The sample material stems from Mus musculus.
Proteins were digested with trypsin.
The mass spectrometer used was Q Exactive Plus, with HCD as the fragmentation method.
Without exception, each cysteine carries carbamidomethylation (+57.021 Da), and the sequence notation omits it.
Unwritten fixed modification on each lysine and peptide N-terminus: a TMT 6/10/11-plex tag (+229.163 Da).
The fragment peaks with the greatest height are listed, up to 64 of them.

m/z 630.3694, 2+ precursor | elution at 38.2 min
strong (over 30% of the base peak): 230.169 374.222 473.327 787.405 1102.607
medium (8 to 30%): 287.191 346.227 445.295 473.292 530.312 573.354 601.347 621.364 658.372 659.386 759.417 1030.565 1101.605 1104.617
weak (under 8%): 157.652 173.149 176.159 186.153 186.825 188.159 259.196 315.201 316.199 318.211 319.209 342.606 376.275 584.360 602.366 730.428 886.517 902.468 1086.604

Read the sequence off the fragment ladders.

At charge 2+, a precursor m/z of 630.3694 gives a neutral mass of 1258.724 Da.

y ladder as read from the C-terminus, with water plus a proton (19.018) as the base:
y1 376.275: +357.257 = K(+229.16)
y2 473.327: +97.052 = P
y3 602.366: +129.039 = E
y4 659.386: +57.020 = G
y5 730.428: +71.042 = A
y? 886.517: +156.089 = tentatively R, or G + V, order unknown
The last y ion falls 373.21 short of MH+, which corresponds to tentatively G + S, after taking off the terminal +229.16, order unknown

Reading the b ions from the N-terminus, with a proton (1.007) as the start:
b1 287.191: +286.184 = G with the terminal +229.16
b2 374.222: +87.031 = S
b3 473.292: +99.070 = V
b4 530.312: +57.020 = G
b5 601.347: +71.035 = A
b6 658.372: +57.025 = G
b7 787.405: +129.033 = E
Taking water and the last b ion from MH+ leaves 454.32 = tentatively K(+229.16) + P, order unknown

Match: GSVGAGEPK, calculated mass 1258.729 Da.

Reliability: 0.99
Peaks accounted for: 230.169 tag ion, 259.196 a1, 287.191 b1, 346.227 a2, 374.222 b2, 376.275 y1, 445.295 a3, 473.292 b3, 473.327 y2, 530.312 b4, 573.354 a5, 584.360 y3-H2O, 601.347 b5, 602.366 y3, 621.364 p-H2O++, 658.372 b6, 659.386 y4, 730.428 y5, 759.417 a7, 787.405 b7, 886.517 y7